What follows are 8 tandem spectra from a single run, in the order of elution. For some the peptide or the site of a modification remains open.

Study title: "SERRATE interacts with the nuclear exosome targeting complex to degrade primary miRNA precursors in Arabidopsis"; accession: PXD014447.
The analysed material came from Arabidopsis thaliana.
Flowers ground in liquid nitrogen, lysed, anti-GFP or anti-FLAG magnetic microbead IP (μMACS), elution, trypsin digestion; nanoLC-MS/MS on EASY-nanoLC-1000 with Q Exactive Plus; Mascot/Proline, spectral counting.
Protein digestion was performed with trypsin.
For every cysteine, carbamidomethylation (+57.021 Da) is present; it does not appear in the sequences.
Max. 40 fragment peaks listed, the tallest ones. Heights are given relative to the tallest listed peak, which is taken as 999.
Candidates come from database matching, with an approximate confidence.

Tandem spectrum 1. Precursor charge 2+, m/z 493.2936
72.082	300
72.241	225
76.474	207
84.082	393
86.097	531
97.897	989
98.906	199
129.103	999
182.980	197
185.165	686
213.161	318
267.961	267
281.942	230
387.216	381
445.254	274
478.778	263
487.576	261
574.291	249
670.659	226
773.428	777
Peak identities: 773.43 y7 | 185.17 a2 | 86.10 L/I immonium | 84.08 K-17 immonium | 387.22 y7^2 | 213.16 b2 | 72.08 V immonium | 445.25 y4 | 574.29 y5
Match: VIAKEAAQR (fairly high, 90%)
Elemental formula: C42H76N14O13 | Error: +1.0 ppm | Cleavages seen: 3 of 8

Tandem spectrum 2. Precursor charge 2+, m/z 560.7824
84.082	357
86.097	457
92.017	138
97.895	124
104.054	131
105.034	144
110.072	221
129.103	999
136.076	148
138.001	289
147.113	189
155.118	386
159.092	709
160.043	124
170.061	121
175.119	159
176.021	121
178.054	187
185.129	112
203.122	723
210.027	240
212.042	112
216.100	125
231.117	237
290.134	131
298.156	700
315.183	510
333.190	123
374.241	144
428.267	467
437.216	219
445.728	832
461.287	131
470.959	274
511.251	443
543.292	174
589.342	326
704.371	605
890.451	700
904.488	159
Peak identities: 445.73 y7^2 | 203.12 a2 | 159.09 W immonium | 890.45 y7 | 704.37 y6 | 511.25 y8^2 | 84.08 K-17 immonium | 589.34 y5 | 231.12 b2 | 437.22 y7-17^2 | 175.12 y1 | 461.29 y4 | 104.05 M immonium | 333.19 y3
Match: VMWDQKTGR (high, 99%)
Elemental formula: C48H77N15O14S | Error: +0.7 ppm | Cleavages seen: 7 of 8

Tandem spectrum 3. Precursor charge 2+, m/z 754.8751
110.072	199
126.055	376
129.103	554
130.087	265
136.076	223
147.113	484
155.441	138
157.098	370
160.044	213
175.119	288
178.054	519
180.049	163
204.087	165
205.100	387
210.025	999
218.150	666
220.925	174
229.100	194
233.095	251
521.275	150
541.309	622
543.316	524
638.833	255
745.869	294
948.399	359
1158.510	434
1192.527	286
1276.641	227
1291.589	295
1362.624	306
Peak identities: 218.15 y2 | 129.10 y1-18 | 147.11 y1 | 205.10 a2 | 948.40 b8 | 1362.62 b12 | 1291.59 b11 | 745.87 prec-18^2 | 1192.53 b10 | 130.09 y1-17 | 638.83 y11^2 | 233.10 b2 | 1276.64 y11
Match: TMTEEERAPFVAK (fairly high, 90%)
Elemental formula: C65H105N17O22S | Error: +1.0 ppm | Cleavages seen: 5 of 12

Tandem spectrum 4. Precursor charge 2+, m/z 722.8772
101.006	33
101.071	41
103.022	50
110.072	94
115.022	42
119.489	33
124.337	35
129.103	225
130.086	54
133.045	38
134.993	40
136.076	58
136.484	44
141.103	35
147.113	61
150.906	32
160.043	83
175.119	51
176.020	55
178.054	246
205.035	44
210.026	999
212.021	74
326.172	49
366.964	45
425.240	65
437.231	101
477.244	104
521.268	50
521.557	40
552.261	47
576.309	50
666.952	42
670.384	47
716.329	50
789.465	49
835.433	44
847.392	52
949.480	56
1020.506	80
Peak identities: 129.10 y1-18 | 1020.51 y10 | 425.24 b4 | 147.11 y1 | 949.48 y9 | 130.09 y1-17 | 326.17 b3 | 835.43 y8 | 101.07 Q immonium
Match: [Gln->pyro-Glu]-QTLVANADKGVMSK (fairly high, 90%)
Elemental formula: C61H105N17O21S | Error: +0.5 ppm | Cleavages seen: 5 of 13

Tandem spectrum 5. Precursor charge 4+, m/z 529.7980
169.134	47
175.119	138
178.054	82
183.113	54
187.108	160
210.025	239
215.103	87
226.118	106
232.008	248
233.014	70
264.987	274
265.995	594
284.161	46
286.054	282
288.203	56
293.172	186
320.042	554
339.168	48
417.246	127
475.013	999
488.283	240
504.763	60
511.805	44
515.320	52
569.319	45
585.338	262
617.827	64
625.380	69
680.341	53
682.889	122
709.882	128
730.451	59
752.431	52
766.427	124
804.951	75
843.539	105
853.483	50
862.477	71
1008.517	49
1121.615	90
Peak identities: 585.34 y5 | 488.28 y4 | 293.17 y5^2 | 175.12 y1 | 709.88 b13^2 | 417.25 y3 | 766.43 b14^2 | 682.89 y12^2 | 804.95 y14^2 | 625.38 y11^2 | 752.43 y7-17 | 853.48 y15^2 | 569.32 y15^3 | 511.81 y9^2
Match: GKPQPPFDQVRPALPALER (high, 99%)
Elemental formula: C96H154N28O26 | Error: +1.9 ppm | Cleavages seen: 10 of 18

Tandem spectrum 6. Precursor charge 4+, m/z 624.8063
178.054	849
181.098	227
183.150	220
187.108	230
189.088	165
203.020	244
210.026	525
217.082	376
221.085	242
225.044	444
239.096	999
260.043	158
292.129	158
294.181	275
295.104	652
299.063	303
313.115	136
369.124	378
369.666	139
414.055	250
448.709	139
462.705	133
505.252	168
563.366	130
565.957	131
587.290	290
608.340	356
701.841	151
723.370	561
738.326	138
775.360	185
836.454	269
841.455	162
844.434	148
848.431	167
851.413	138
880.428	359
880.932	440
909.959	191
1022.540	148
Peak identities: 909.96 y15^2 | 841.46 y6 | 292.13 b2 | 563.37 y4
Match: YQTADVTATKGNEFEDYFLKR (low, 60%)

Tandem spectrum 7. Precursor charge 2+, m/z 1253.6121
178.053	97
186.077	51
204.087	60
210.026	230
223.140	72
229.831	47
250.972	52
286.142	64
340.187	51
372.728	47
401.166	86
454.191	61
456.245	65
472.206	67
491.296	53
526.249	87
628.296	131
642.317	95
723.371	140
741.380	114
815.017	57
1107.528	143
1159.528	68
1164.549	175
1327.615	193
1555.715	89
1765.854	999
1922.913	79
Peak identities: 1765.85 y16 | 1327.62 y12 | 1164.55 y11 | 1107.53 y10 | 723.37 b8-18 | 741.38 b8 | 642.32 b7 | 1555.72 y14 | 472.21 b5 | 286.14 LGD internal | 454.19 b5-18 | 340.19 PIE internal
Match: ALGDDIGVPIEVYGPEATMTGICK (fairly high, 90%)
Elemental formula: C109H176N26O37S2 | Error: -1.4 ppm | Cleavages seen: 7 of 23

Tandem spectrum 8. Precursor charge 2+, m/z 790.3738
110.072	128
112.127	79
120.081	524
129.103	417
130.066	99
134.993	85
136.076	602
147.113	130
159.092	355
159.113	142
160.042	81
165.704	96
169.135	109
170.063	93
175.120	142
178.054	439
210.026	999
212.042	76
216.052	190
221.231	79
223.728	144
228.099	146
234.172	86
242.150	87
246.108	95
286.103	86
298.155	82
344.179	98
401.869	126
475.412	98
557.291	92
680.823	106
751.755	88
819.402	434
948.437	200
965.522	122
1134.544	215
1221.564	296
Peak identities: 819.40 y6 | 159.09 W immonium | 1221.56 y9 | 1134.54 y8 | 948.44 y7 | 228.10 b3-18 | 175.12 y1 | 246.11 b3
Match: TSGLSWEPMVMWR (high, 99%)
Elemental formula: C71H106N18O19S2 | Error: +0.5 ppm | Cleavages seen: 6 of 12